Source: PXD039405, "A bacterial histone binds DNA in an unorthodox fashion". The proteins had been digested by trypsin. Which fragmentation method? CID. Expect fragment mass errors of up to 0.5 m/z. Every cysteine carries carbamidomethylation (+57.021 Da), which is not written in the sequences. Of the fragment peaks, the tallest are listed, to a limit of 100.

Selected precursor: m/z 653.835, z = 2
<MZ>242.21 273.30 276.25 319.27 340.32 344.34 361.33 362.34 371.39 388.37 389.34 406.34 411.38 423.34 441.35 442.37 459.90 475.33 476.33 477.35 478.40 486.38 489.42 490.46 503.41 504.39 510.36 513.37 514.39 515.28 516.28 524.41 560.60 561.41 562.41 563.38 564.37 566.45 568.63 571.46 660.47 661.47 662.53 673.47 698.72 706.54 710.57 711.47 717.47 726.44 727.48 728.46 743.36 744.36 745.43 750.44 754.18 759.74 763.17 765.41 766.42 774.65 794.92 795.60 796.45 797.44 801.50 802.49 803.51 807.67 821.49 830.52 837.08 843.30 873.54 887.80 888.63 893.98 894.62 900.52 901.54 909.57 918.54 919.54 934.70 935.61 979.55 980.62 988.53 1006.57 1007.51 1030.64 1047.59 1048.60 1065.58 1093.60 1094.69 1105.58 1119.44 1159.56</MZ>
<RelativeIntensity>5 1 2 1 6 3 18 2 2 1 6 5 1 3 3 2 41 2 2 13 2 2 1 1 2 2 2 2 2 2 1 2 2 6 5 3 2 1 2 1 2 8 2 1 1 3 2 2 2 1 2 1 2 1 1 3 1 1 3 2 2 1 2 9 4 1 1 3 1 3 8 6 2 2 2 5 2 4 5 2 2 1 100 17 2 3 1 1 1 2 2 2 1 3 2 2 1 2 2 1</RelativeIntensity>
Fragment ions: 242.21 b3; 361.33 a4; 389.34 b4; 406.34 y4; 459.90 y9++; 477.35 y5; 478.40 y5 M+1; 661.47 y7; 662.53 y7 M+1; 802.49 a8; 821.49 y8; 830.52 b8; 918.54 y9; 919.54 y9 M+1; 1048.60 y10-NH3; 1065.58 y10
Call: LGAFPCAIASGSR - almost certain
PTMs: only the fixed ones
Chemical formula: C56H91N17O17S
Calculated mass: 1305.6500 Da
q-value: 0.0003
Protein: CTP synthase (pyrG, Q6MPP0)
Location: 435-447
Protein's organism: Bdellovibrio bacteriovorus
Observed mass: 1305.655 Da